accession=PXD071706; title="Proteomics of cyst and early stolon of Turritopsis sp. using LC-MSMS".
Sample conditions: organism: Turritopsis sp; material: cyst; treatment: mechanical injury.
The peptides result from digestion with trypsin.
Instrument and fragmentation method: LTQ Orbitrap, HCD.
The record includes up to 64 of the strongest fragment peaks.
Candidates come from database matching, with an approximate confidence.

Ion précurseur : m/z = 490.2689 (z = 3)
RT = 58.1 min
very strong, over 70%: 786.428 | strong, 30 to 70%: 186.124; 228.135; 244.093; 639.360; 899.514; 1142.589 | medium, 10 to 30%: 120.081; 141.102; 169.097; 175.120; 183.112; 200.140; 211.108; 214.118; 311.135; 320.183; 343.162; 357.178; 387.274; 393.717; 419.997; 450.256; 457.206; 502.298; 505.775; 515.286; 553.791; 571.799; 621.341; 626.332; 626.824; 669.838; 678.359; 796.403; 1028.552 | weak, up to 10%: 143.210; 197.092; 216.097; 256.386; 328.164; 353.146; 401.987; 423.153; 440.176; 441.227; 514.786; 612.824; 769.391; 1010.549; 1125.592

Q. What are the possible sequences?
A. INVNEIFHDLVR
Match probability: 99%
Lower-ranked matches: none

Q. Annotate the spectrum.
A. 120.08 = imm F; 175.12 = y1; 186.12 = internal NV-CO; 200.14 = a2; 211.11 = b2-NH3; 214.12 = internal NV; 216.10 = internal NE-CO; 228.14 = b2; 244.09 = internal NE; 320.18 = y5 2+; 328.16 = internal NVN; 343.16 = internal VNE; 357.18 = internal NEI; 387.27 = y3; 393.72 = y6 2+; 450.26 = y7 2+; 457.21 = internal NVNE; 502.30 = y4; 505.78 = y8-H2O 2+; 514.79 = y8 2+; 571.80 = y9 2+; 612.82 = y10-NH3 2+; 621.34 = y10 2+; 639.36 = y5; 669.84 = y11-NH3 2+; 678.36 = y11 2+; 769.39 = y6-NH3; 786.43 = y6; 899.51 = y7; 1010.55 = y8-H2O; 1028.55 = y8; 1142.59 = y9

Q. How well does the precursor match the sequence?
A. +1.0 ppm, based on a calculated m/z of 490.2684.